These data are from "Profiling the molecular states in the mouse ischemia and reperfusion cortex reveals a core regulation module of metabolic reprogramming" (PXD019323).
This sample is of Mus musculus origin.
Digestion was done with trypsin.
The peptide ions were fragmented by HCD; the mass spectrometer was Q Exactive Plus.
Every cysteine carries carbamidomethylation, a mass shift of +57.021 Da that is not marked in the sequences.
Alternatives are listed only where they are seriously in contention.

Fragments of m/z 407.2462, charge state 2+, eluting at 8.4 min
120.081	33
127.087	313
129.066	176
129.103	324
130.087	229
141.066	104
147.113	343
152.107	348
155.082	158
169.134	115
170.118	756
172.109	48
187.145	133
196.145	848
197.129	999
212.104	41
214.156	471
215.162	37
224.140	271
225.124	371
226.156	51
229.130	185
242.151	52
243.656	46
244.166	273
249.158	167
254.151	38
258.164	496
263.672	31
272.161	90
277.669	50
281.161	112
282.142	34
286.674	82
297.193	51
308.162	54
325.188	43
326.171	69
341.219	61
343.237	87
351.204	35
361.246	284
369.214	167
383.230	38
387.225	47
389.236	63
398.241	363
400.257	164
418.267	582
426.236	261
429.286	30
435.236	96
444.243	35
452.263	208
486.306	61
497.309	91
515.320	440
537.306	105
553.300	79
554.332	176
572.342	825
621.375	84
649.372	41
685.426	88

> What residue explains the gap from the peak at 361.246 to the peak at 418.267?
The step is 57.021; glycine (G) has residue mass 57.021 and matches it.

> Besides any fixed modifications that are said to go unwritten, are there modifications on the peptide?
Yes, the following: hydroxyisobutyrylation on K6.

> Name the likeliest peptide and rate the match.
QLGPGK(hib)K
Confidence: 0.90
Competing matches: nothing close

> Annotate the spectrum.
  127.087 internal GP-CO
  129.103 y1-H2O
  130.087 y1-NH3
  147.113 y1
  155.082 internal GP
  212.104 internal GPG
  214.156 a2
  224.140 b2-H2O
  225.124 b2-NH3
  242.151 b2
  244.166 internal GK(hib)-CO
  258.164 y4^2+
  272.161 internal GK(hib)
  281.161 b3-H2O
  286.674 y5^2+
  325.188 b6-H2O^2+
  343.237 y2-H2O
  361.246 y2
  369.214 internal PGK(hib)
  398.241 prec-H2O^2+
  400.257 y3-H2O
  418.267 y3
  426.236 internal GPGK(hib)
  435.236 b5-H2O
  497.309 y4-H2O
  515.320 y4
  572.342 y5
  649.372 b6-H2O
  685.426 y6

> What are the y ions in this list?
y1, y2, y3, y4, y5 and y6.